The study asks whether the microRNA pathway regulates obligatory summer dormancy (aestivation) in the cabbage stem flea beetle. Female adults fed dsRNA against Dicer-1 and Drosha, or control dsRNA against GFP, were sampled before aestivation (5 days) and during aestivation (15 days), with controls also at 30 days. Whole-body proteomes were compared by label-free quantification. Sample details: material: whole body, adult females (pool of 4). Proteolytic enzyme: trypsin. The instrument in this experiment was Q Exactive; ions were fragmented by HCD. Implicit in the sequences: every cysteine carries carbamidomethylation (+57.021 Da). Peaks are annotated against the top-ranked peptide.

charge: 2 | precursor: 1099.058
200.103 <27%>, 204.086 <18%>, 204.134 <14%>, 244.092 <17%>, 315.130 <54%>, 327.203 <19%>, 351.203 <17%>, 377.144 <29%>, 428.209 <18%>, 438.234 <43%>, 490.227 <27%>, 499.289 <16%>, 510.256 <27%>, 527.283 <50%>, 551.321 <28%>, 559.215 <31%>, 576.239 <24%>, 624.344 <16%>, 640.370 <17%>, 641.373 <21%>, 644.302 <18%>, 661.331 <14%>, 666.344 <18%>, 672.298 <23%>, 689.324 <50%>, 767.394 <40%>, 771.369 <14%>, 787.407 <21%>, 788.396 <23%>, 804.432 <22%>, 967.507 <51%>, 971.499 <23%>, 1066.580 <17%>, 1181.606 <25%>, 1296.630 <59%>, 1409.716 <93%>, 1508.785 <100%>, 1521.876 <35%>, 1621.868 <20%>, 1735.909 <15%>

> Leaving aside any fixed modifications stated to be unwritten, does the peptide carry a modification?
No, there is none to report.

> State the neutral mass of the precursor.
M = (m/z − 1.00728) × 2 = 2196.101 Da.

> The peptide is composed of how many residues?
Its length is 20 residues.

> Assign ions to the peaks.
- y2, 204.134
- y3, 351.203
- y4, 438.234
- y5, 551.321
- y6, 666.344
- y7, 767.394
- y9, 967.507
- y10, 1066.580
- y11, 1181.606
- y12, 1296.630
- y13, 1409.716
- y14, 1508.785
- y15, 1621.868
- y16, 1735.909
- b2, 200.103
- b3, 315.130
- b5, 576.239
- b6, 689.324
- b7, 788.396
- b5-NH3, 559.215
- b6-NH3, 672.298
- b7-NH3, 771.369
- a6, 661.331
- internal QD, 244.092
- internal NIV, 327.203
- internal DFN, 377.144
- internal DFNI, 490.227

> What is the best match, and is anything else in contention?
AQDFNIVLDDVSITDLSFGK
Reliability: 0.99

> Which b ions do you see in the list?
b2, b3, b5, b6 and b7.

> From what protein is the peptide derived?
Prohibitin (PSYICH_LOCUS3127, A0A9P0CH14), residues 174 to 193.

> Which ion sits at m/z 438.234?
m/z 438.234 corresponds to y4, i.e. the last 4 residues (SFGK), charge 1+.